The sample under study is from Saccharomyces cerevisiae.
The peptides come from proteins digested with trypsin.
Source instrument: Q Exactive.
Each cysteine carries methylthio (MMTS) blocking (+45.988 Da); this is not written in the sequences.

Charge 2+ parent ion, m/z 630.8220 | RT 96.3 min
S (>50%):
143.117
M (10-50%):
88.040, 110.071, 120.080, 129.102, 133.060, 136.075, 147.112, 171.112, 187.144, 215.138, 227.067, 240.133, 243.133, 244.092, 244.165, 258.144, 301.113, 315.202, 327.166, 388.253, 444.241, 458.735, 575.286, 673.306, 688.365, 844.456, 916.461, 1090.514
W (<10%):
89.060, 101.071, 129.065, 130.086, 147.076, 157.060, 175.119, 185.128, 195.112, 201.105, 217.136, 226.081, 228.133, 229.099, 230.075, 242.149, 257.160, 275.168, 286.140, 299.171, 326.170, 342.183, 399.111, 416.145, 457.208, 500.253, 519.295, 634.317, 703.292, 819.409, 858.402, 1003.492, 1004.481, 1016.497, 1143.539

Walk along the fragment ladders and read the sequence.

Converting the precursor at m/z 630.8220 (2+) to neutral mass gives 1259.629 Da.

Start at 19.018 (water plus a proton) and follow the y series from the C-terminus:
y1 147.112: +128.094 = K
y2 244.165: +97.053 = P
y3 315.202: +71.037 = A
y4 444.241: +129.039 = E
y5 575.286: +131.045 = M
y6 688.365: +113.079 = L/I
y7 819.409: +131.044 = M
y8 916.461: +97.052 = P
y9 1003.492: +87.031 = S
y10 1090.514: +87.022 = S
Intact peptide (MH+) less the final y ion: 170.12 = a gap that fits A + V, or G + L/I (order open)

b ladder as read from the N-terminus, with a proton (1.007) as the base:
b2 171.112: +170.105 = a gap that fits A + V, or G + L/I (order open)
b3 258.144: +87.032 = S

Combined: <170.105>SSPMLMEAPK. These steps give only the mass of each gap. L is written for L/I.

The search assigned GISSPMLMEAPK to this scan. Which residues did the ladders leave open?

- GI: calculated 170.106, observed 170.105
Total: 1259.625 Da calculated, 1259.629 Da from the precursor.

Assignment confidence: confident, 99%
Fragment ions:
* 129.102 = y1-H2O
* 130.086 = y1-NH3
* 143.117 = a2
* 147.112 = y1
* 171.112 = b2
* 201.105 = int. PM-CO
* 229.099 = int. PM
* 240.133 = b3-H2O
* 244.165 = y2
* 258.144 = b3
* 315.202 = y3
* 327.166 = b4-H2O
* 342.183 = int. PML
* 444.241 = y4
* 458.735 = y8 2+
* 575.286 = y5
* 673.306 = int. PMLMEA
* 688.365 = y6
* 819.409 = y7
* 916.461 = y8
* 1003.492 = y9
* 1090.514 = y10